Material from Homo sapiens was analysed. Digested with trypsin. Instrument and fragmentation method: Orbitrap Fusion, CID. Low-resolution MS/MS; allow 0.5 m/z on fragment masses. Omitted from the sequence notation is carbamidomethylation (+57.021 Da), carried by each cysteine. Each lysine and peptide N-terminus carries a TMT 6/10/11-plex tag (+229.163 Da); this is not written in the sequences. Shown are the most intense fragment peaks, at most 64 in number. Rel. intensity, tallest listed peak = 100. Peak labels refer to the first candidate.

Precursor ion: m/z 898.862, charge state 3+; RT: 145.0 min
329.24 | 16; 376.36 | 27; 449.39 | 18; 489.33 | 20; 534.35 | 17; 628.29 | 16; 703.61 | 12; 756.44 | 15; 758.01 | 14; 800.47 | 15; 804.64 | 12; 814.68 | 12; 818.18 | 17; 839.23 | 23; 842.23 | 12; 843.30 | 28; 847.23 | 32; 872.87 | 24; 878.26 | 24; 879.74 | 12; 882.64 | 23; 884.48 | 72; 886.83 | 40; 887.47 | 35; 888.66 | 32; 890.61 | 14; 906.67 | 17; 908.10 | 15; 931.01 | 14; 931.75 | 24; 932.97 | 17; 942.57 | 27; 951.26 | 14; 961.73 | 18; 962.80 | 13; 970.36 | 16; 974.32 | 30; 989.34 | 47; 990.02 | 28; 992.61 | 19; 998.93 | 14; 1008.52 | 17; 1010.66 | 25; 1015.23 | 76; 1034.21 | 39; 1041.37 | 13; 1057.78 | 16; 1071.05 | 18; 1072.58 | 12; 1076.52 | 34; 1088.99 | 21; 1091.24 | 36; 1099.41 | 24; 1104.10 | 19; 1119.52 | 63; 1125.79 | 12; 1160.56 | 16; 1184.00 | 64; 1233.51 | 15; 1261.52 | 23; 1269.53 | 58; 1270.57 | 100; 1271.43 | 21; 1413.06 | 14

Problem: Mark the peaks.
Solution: 329.24: b1, 376.36: y1, 449.39: y6^2, 489.33: y2, 628.29: b4 or y17^3, 703.61: y4, 756.44: b6, 800.47: y5, 884.48: b8, 890.61: b18-H2O^2, 970.36: y18^2, 1034.21: y20^2, 1104.10: b22^2, 1119.52: y22^2, 1160.56: b23^2, 1184.00: y23^2, 1413.06: y11

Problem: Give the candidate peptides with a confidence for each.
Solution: VEGLGAGAGGAGRPFGLTPPTILK
Assignment confidence: 99%